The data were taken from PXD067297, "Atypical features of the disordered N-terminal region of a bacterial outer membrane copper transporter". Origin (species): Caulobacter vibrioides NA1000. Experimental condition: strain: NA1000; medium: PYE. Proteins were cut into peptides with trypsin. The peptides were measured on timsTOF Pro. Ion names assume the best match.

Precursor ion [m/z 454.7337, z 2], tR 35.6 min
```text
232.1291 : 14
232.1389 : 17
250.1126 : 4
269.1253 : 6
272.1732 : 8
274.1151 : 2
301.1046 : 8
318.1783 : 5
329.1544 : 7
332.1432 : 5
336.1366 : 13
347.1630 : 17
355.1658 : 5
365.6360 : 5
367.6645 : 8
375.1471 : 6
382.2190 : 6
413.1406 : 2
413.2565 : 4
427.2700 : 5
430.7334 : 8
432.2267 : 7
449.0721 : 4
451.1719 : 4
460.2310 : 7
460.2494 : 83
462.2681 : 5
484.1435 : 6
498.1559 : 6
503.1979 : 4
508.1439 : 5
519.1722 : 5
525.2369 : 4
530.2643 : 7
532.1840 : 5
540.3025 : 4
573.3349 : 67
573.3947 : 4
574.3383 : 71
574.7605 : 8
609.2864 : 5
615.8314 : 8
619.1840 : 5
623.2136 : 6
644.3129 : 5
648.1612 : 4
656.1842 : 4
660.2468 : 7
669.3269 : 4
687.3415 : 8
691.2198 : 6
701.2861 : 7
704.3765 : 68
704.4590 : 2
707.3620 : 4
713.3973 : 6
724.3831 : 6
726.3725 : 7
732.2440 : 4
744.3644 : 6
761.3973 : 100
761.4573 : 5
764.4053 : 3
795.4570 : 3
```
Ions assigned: y2 +GR at 232.14, y3 +D at 347.16, y4 +L at 460.25, y5 +L at 573.33, y6 +M at 704.38, y7 +G at 761.40, b3 +FGM at 336.14, y3-H2O at 329.15, y6-NH3 at 687.34, y7-NH3 at 744.36
Match: FGMLLDGR - near certain, 99%
Molecular formula: C40H65N11O11S | Monoisotopic mass: 907.4586 Da | Share of listed intensity explained: 52% | Backbone bonds with an ion: 6 of 7 | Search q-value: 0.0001 | From protein: 5-dehydro-2-deoxygluconokinase IolC (iolC, A0A0H3C6B4) | Residues: 410-417 | Taxon: Caulobacter vibrioides | Measured neutral mass: 907.453 Da